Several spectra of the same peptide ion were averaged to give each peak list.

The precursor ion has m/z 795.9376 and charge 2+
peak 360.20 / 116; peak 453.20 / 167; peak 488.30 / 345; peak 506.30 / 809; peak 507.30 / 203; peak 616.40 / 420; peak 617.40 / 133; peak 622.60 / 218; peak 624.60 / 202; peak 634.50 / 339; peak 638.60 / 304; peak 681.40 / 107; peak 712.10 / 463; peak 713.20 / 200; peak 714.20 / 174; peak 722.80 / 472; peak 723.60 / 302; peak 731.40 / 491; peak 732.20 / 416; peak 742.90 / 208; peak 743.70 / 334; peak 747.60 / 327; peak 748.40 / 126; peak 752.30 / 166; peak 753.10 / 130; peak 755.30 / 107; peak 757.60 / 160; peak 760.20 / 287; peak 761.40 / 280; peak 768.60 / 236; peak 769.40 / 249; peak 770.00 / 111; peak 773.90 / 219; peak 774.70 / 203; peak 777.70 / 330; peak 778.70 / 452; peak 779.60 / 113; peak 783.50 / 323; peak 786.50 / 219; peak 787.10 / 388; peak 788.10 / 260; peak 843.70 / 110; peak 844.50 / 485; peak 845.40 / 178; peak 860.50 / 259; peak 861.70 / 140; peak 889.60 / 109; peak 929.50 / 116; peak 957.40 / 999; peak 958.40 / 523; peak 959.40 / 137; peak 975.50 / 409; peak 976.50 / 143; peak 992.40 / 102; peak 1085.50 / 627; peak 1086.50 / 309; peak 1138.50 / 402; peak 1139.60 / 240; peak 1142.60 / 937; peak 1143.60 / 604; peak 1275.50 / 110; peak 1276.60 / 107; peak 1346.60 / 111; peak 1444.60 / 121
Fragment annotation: 506.30 y4 | 634.50 y5 +K | 747.60 y6 +L | 860.50 y7 +I | 975.50 y8 +D | 1138.50 y9 +Y | 1275.50 y10 +H | 638.60 y10++ | 712.10 y11++ +F | 453.20 b4 | 616.40 b5 +Y | 731.40 b6 +D | 844.50 b7 +I | 957.40 b8 +L | 1085.50 b9 +K | 488.30 y4-H2O or y8++ | 787.10 parent-H2O++ | 507.30 y4 isotope | 617.40 b5 isotope | 748.40 y6 isotope | 845.40 b7 isotope | 958.40 b8 isotope | 976.50 y8 isotope | 1086.50 b9 isotope | 1139.60 y9 isotope | 1276.60 y10 isotope
Peptide candidates:
1. PAFHYDILKPYVK - 0.99
Mods: none; Theoretical neutral mass: 1589.8606 Da; Bond coverage: 8 of 12

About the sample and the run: In terms of species, the sample is from Rattus norvegicus. Fragmentation | CID. Low-resolution MS/MS; allow 0.5 m/z on fragment masses.